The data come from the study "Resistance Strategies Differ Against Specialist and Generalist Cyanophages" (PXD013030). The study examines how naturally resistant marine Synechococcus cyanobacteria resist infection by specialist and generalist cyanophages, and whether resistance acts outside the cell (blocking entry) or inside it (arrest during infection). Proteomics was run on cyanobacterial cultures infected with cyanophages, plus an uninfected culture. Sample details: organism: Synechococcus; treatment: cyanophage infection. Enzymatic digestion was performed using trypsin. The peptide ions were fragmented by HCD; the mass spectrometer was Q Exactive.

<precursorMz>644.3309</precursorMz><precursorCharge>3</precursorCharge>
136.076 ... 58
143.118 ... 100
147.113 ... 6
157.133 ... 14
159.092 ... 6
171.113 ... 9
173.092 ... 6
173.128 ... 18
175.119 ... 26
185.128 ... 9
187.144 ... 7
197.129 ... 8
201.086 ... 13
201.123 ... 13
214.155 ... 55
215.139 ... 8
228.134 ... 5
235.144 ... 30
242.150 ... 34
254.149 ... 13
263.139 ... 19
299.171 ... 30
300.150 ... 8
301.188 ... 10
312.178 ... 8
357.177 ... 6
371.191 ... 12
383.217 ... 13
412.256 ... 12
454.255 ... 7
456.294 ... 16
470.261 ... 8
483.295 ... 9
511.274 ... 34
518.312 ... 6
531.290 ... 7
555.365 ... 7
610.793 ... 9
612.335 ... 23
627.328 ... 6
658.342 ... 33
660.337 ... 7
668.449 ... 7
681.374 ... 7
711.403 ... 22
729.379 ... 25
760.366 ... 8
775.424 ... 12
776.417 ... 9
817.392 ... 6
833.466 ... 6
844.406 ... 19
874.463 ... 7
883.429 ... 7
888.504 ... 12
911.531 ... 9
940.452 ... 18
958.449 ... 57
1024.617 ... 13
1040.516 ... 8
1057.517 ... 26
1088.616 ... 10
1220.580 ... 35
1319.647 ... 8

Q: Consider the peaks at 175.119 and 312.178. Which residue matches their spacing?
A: The step is 137.059; histidine (H) has residue mass 137.059 and matches it.

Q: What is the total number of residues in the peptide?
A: It contains 18 residues.

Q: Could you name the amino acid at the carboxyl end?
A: R, that is, arginine.

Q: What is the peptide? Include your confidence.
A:
  [Carbamidomethyl]-LAGLAEVYVNDAFGAAHR	high

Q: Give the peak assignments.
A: 143.118 -> a1, 136.076 -> imm(Y), 958.449 -> y9, 214.155 -> a2, 1220.580 -> y11, 511.274 -> y5, 242.150 -> b2, 658.342 -> y6, 235.144 -> internal-VY-CO, 299.171 -> b3, 175.119 -> y1, 1057.517 -> y10, 729.379 -> y7, 612.335 -> b6, 711.403 -> b7, 844.406 -> y8, 263.139 -> internal-VY, 157.133 -> internal-LA-CO, 201.086 -> internal-AE, 383.217 -> y3, 371.191 -> internal-GLAE, 412.256 -> b4, 185.128 -> internal-LA, 610.793 -> y11^2+, 171.113 -> b1, 483.295 -> b5, 1319.647 -> y12, 760.366 -> y14^2+, 312.178 -> y2, 874.463 -> b8, 454.255 -> y4, 173.092 -> internal-AE-CO

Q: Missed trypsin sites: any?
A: It has none.

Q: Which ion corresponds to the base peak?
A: The ion a1 accounts for m/z 143.118: the first residue (L), charge 1+, minus CO.

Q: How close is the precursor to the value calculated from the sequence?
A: Expected m/z 644.3305; deviation +0.6 ppm.

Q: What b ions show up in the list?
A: b1, b2, b3, b4, b5, b6, b7 and b8.